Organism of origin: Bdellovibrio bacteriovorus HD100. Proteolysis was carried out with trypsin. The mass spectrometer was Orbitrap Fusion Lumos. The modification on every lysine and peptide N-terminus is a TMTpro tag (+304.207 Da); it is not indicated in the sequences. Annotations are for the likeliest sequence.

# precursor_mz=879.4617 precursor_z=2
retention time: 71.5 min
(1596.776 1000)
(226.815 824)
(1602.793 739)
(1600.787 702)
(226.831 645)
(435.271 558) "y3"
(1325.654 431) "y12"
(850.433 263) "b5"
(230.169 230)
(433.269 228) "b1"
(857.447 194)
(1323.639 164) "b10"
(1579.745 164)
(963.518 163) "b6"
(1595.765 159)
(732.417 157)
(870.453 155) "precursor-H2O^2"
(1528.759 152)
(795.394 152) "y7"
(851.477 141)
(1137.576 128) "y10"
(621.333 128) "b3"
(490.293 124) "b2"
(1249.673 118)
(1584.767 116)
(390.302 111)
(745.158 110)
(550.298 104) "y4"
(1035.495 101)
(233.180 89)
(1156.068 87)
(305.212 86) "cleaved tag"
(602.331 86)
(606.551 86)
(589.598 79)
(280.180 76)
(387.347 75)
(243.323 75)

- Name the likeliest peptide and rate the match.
  #1 QGMTQISTGDLFR [99%]

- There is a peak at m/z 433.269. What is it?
  The ion b1 accounts for m/z 433.269: the first residue (Q), charge 1+.